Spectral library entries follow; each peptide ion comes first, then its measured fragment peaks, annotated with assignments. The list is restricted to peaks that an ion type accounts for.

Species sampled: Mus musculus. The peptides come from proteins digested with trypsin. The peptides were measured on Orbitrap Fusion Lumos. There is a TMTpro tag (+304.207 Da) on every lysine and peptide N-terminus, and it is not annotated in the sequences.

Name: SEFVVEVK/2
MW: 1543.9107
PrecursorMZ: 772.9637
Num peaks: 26
120.080 5 imm(F)
305.213 28 intact tag
364.250 4 a1
392.245 28 b1
451.319 82 y1
475.254 3 internal EFVV
493.293 11 a2
503.277 3 b2-H2O
521.288 45 b2
550.387 52 y2
640.361 22 a3
661.419 10 y3-H2O
668.356 76 b3
679.429 55 y3
739.429 21 a4
767.424 100 b4
778.497 52 y4
838.497 6 a5
866.492 68 b5
877.565 18 y5
967.542 6 a6
995.534 80 b6
1024.633 16 y6
1066.602 5 a7
1094.602 39 b7
1153.671 7 y7
Match probability: 0.99

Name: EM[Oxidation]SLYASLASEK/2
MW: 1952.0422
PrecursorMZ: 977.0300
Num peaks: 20
305.214 53 intact tag
406.262 22 a1
434.257 39 b1
451.319 100 y1
517.293 11 b2-CH4SO
580.361 38 y2
604.327 17 b3-CH4SO
667.394 57 y3
668.328 13 b3
717.412 33 b4-CH4SO
738.432 40 y4
781.410 27 b4
851.515 20 y5
880.472 32 b5-CH4SO
938.548 46 y6
944.468 17 b5
951.508 24 b6-CH4SO
1009.587 27 y7
1172.650 16 y8
1222.657 19 b9-CH4SO
Match probability: 0.99

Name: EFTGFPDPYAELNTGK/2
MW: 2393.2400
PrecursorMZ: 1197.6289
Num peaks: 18
305.214 29 intact tag
406.264 17 a1
434.256 96 b1
451.320 33 y1
508.340 68 y2
553.326 16 a2
581.325 33 b2
609.389 52 y3
682.372 44 b3
723.428 47 y4
739.394 76 b4
836.517 36 y5
858.468 100 a5
886.463 78 b5
965.556 26 y6
1036.600 22 y7
1098.541 86 b7
1296.711 71 y9
Match probability: 0.99

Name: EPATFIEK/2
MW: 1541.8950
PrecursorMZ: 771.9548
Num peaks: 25
252.134 3 internal PAT-H2O
270.145 7 internal PAT
305.214 21 intact tag
406.262 19 a1
417.211 6 internal PATF
434.256 100 b1
451.319 35 y1
530.297 3 internal PATFI
562.349 4 y2-H2O
574.348 4 a3
580.361 30 y2
602.345 12 b3
659.339 4 internal PATFIE
685.384 6 b4-H2O
693.445 21 y3
703.391 9 b4
832.448 4 b5-H2O
840.513 14 y4
850.461 17 b5
941.561 11 y5
963.543 15 b6
1012.598 5 y6
1091.646 5 y7-H2O
1092.588 10 b7
1109.648 59 y7
Match probability: 0.99